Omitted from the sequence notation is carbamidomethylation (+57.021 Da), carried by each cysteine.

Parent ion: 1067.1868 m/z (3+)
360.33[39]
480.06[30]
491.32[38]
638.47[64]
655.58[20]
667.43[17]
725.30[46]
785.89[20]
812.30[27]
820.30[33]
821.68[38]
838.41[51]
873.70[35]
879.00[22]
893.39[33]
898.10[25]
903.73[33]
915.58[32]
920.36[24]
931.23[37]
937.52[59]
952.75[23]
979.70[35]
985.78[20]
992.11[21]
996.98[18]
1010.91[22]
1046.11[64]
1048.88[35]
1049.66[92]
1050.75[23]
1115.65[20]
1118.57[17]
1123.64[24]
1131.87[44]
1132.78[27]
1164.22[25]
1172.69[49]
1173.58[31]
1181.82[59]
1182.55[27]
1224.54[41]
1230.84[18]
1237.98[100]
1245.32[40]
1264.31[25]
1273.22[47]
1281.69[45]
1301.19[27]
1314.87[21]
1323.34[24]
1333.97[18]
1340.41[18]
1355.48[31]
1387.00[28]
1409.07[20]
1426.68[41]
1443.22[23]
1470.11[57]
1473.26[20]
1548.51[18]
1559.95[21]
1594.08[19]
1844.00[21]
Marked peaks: 1237.98: b21²⁺, 638.47: y5, 937.52: y8, 1181.82: b20²⁺, 1470.11: b25²⁺, 838.41: y7, 1172.69: b20-H2O²⁺, 725.30: y6, 1281.69: b22²⁺, 1224.54: y11, 1426.68: y13, 491.32: y4, 931.23: b15²⁺, 979.70: b16-H2O²⁺, 1355.48: b23²⁺, 1123.64: y10, 920.36: y8-NH3, 1333.97: y23²⁺
Proposed peptide: QLYEE[Methyl]EIRELQSQISDTSVVLSM[Oxidation]DNSR [speculative, 10%]; or QLYEEEIRE[Methyl]LQSQISDTSVVLSM[Oxidation]DNSR [speculative, 10%]; or QLYEEE[Methyl]IRELQSQISDTSVVLSM[Oxidation]DNSR [speculative, 10%]
The fragments leave the site open.
Precursor neutral mass: 3198.539 Da

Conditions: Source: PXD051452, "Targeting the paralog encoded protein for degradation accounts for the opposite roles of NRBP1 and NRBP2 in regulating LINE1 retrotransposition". The sample was sourced from Homo sapiens. The sample: strain: MCF-7; material: cells; extract: immunoprecipitate, in-gel trypsin digest. Proteolysis: trypsin. Expect fragment mass errors of up to 0.5 m/z.